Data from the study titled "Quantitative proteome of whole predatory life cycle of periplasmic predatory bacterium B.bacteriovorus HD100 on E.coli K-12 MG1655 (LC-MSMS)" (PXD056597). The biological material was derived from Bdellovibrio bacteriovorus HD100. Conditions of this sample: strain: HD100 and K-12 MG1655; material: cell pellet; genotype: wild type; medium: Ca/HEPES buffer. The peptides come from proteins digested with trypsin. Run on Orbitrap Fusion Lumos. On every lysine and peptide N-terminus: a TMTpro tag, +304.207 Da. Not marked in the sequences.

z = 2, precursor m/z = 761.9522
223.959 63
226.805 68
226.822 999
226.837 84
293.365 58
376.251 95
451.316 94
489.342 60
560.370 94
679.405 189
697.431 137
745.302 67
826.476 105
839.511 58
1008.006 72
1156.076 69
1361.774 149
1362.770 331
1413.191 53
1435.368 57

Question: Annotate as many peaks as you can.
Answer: 451.316 = y1; 679.405 = y4; 826.476 = y5; 376.251 = b1; 489.342 = b2; 560.370 = b3; 697.431 = b4

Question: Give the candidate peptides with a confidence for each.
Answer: ALAHFGGNK (99%)

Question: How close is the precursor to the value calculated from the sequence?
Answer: From the calculated m/z, 761.9529, an error of -0.9 ppm follows.

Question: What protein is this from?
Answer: Sigma-54-dependent Fis family transcriptional regulator (AZI86_02525, A0A150WNB5), residues 309 to 317; it is shared, with other genes numbering 3.

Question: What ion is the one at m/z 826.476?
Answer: The ion y5 accounts for m/z 826.476: the last 5 residues (FGGNK), charge 1+.